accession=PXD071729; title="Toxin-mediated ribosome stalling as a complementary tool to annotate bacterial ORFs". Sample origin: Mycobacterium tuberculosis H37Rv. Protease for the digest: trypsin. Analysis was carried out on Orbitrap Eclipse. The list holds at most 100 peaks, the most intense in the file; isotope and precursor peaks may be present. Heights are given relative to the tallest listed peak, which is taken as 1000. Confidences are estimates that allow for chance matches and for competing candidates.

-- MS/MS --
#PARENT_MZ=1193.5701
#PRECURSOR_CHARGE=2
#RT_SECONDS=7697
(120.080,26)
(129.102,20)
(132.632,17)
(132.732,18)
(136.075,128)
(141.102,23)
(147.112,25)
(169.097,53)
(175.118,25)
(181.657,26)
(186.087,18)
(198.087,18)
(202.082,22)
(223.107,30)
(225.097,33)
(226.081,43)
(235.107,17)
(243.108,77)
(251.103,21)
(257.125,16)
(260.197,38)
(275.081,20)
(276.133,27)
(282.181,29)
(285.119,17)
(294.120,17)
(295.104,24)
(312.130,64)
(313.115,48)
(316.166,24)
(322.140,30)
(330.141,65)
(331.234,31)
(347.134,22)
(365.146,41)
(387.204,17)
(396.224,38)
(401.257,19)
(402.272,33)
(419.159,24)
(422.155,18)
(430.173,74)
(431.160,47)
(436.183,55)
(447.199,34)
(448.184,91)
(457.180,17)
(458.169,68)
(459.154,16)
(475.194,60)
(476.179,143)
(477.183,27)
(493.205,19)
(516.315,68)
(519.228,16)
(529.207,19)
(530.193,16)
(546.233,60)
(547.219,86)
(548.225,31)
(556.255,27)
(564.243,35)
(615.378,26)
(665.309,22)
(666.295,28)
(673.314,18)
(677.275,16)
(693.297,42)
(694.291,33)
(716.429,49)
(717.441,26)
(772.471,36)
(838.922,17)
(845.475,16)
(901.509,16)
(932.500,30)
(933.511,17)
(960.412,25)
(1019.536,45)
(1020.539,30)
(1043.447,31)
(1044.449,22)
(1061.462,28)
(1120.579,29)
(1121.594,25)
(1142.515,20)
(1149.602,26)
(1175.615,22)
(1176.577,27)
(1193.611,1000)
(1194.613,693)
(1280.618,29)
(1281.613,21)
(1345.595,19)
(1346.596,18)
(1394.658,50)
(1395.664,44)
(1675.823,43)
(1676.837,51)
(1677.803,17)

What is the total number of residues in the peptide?
It contains 22 residues.

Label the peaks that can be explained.
m/z 147.112: y1
m/z 260.197: y2
m/z 331.234: y3
m/z 402.272: y4
m/z 516.315: y5
m/z 615.378: y6
m/z 716.429: y7
m/z 845.475: y8
m/z 932.500: y9
m/z 1019.536: y10
m/z 1120.579: y11
m/z 1280.618: y12
m/z 1394.658: y13
m/z 1675.823: y16
m/z 243.108: b2
m/z 330.141: b3
m/z 493.205: b4
m/z 564.243: b5
m/z 129.102: y1-H2O
m/z 225.097: b2-H2O
m/z 226.081: b2-NH3
m/z 312.130: b3-H2O
m/z 313.115: b3-NH3
m/z 475.194: b4-H2O
m/z 476.179: b4-NH3
m/z 546.233: b5-H2O
m/z 547.219: b5-NH3
m/z 693.297: b6-H2O
m/z 694.291: b6-NH3
m/z 141.102: int(PA-CO)
m/z 169.097: int(PA)
m/z 186.087: int(NA)
m/z 202.082: int(NS)
m/z 223.107: int(SY-CO)
m/z 235.107: int(YA)
m/z 251.103: int(SY)
m/z 257.125: int(NAA)
m/z 275.081: int(NC[Carbamidomethyl])
m/z 282.181: int(PAI)
m/z 316.166: int(AFP)
m/z 322.140: int(SYA)
m/z 347.134: int(NSY-H2O)
m/z 365.146: int(NSY)
m/z 387.204: int(AFPA)
m/z 396.224: int(PAIN)
m/z 436.183: int(NSYA)
m/z 556.255: int(PAINC[Carbamidomethyl])
m/z 120.080: imm. F
m/z 136.075: imm. Y
m/z 477.183: b4-NH3 iso1
m/z 548.225: b5-NH3 iso1
m/z 933.511: y9 iso1
m/z 1020.539: y10 iso1
m/z 1281.613: y12 iso1
m/z 1395.664: y13 iso1
m/z 1676.837: y16 iso1

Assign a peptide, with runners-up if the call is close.
QNSYAFPAINC[Carbamidomethyl]TSSETVNAAIK (99%)

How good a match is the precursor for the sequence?
Taking 1193.5708 as the calculated m/z, the error equals -0.6 ppm.

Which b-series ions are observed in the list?
b2, b3, b4 and b5.

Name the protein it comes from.
Fructose-bisphosphate aldolase (fba, P9WQA3), residues 18 to 39.

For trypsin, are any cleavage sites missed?
No.